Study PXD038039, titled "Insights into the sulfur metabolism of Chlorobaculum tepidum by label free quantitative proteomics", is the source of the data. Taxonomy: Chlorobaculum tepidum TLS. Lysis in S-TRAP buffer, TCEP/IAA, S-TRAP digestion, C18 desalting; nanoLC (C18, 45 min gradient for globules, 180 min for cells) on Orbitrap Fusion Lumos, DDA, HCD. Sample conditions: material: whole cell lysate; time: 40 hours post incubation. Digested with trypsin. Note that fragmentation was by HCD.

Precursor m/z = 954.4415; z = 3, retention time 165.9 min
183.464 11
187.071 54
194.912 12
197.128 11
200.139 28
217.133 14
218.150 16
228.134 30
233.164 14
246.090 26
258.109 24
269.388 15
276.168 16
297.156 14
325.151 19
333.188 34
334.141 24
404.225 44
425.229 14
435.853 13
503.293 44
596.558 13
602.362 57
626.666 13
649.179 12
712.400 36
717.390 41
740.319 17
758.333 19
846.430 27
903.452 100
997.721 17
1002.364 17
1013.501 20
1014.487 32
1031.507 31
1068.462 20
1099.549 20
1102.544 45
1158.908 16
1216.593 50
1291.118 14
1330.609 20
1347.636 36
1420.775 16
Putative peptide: DAATGDNIFYGEFLMNAQGEDVVAGTR
ID confidence: 0.99
Mods: none | Calculated monoisotopic mass: 2860.2974 Da | Precursor mass error: +1.8 ppm | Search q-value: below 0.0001 | Protein match: Pyruvate, phosphate dikinase (ppd, Q8KBV0) | Neutral mass: 2860.303 Da | Residues the ladder does not order: D1-A2, T4-I8, F9-Y10, G11-L14, T26-R27
Peak identities: 903.452 y9 | 602.362 y6 | 187.071 b2 | 1216.593 y12 | 1102.544 y11 | 503.293 y5 | 404.225 y4 | 717.390 y7 | 1347.636 y13 | 333.188 y3 | 1014.487 y10-NH3 | 1031.507 y10 | 228.134 internal-NI | 200.139 internal-NI-CO | 846.430 y8 | 246.090 internal-MN | 258.109 b3 | 334.141 internal-GEF | 1013.501 y10-H2O | 1330.609 y13-NH3 | 1068.462 b10 | 758.333 b8 | 740.319 b8-H2O | 276.168 y2